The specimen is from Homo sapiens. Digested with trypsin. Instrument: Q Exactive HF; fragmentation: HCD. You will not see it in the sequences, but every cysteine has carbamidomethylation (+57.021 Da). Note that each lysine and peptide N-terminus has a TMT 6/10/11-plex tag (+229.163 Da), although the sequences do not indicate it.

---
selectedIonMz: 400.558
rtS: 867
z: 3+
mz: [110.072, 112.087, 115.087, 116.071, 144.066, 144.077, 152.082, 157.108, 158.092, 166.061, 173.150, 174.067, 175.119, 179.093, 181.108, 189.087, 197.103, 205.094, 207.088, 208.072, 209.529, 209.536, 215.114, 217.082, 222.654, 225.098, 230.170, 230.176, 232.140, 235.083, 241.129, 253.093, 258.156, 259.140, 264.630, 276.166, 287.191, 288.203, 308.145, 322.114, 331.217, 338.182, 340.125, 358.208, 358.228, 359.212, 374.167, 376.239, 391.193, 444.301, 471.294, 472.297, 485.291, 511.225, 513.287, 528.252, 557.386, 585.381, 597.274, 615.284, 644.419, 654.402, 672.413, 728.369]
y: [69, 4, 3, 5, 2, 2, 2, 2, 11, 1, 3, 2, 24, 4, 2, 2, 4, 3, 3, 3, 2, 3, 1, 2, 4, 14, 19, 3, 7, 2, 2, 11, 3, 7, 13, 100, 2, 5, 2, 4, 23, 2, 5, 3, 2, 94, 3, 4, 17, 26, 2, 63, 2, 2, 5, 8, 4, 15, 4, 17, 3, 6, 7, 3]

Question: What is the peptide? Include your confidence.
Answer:
- EIISHDTR - confident

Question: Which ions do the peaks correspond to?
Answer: 175.119 is y1, 276.166 is y2, 391.193 is y3, 528.252 is y4, 264.630 is y4++, 615.284 is y5, 308.145 is y5++, 728.369 is y6, 359.212 is b1, 472.297 is b2, 585.381 is b3, 672.413 is b4, 157.108 is y1-H2O, 158.092 is y1-NH3, 258.156 is y2-H2O, 259.140 is y2-NH3, 374.167 is y3-NH3, 511.225 is y4-NH3, 597.274 is y5-H2O, 654.402 is b4-H2O, 331.217 is a1, 444.301 is a2, 557.386 is a3, 644.419 is a4, 189.087 is internal-DT-CO, 197.103 is internal-SH-CO, 207.088 is internal-SH-H2O, 217.082 is internal-DT, 225.098 is internal-SH, 253.093 is internal-HD, 322.114 is internal-SHD-H2O, 338.182 is internal-ISH, 340.125 is internal-SHD, 110.072 is immonium H, 112.087 is immonium R-NH3, 230.170 is tag ion

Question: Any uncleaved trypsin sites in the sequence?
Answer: No missed sites.

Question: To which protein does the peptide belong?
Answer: NADH-cytochrome b5 reductase 3 (CYB5R3, P00387), residues 51 to 58.

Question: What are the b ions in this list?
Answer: b1, b2, b3 and b4.

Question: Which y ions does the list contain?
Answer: y1, y2, y3, y4, y5 and y6.